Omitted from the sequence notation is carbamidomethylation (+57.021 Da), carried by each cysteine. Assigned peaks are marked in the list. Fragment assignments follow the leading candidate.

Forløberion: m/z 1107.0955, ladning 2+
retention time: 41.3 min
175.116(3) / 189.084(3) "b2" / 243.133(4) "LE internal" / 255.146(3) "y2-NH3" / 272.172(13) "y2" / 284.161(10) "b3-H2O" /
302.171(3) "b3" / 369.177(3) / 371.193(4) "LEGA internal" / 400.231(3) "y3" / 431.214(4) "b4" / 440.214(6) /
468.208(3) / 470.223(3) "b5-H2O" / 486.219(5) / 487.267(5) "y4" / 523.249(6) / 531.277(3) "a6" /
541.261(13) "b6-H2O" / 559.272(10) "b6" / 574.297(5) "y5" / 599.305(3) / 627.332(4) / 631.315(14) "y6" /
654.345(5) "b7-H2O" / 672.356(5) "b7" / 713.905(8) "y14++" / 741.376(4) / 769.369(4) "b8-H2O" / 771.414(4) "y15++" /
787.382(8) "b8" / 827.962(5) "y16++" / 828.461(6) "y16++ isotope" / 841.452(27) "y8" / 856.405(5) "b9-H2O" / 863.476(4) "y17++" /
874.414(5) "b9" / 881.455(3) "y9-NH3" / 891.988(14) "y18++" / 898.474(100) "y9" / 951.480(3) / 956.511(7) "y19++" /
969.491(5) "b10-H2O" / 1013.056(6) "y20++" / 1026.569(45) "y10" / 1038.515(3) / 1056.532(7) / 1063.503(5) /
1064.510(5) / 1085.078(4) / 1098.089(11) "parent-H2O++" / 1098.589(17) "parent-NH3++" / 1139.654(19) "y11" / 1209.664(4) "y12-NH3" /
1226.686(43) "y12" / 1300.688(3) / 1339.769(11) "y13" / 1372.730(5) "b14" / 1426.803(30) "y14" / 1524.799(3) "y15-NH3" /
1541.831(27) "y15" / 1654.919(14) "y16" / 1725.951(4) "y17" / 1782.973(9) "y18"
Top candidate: TSLEGALDSLSLKGPLGSSQPR (prob. 99%)
PTMs: none; Elemental formula: C94H161N27O34; Share of listed intensity explained: 89%; Bond coverage: 18 of 21; Measured neutral mass: 2212.176 Da; Order not shown by the fragments: T1-S2, P15-L16, P21-R22

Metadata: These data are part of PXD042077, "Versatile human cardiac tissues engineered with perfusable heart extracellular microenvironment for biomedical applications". The sample was prepared from Sus scrofa domesticus. Conditions of this sample: material: decellularized heart extracellular matrix hydrogel. Digestion: trypsin. MS2 spectra: HCD, acquired on Q Exactive HF.